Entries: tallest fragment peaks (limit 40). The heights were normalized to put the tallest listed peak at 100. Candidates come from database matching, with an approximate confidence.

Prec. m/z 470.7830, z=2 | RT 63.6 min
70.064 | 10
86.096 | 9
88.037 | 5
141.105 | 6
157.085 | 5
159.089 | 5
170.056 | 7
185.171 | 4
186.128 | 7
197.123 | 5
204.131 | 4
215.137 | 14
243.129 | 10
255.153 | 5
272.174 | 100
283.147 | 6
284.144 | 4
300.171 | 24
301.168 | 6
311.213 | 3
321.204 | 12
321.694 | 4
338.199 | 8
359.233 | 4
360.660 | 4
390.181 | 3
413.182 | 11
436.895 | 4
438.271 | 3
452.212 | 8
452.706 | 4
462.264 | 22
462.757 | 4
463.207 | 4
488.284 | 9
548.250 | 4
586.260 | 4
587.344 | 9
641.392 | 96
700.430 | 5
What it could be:
- WIPQLVGK (45%)
Fragment assignments: y2 (204.13) | y6 (641.39) | y6(2+) (321.20) | b2 (300.17) | a2 (272.17) | prec-17(2+) (462.26) | internal PQLV (438.27) | immonium P (70.06) | immonium L/I (86.10) | immonium W (159.09)

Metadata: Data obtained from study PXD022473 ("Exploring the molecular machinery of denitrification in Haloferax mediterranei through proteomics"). The material is from Haloferax mediterranei ATCC 33500. The peptides come from proteins digested with trypsin. Fragmentation method: CID.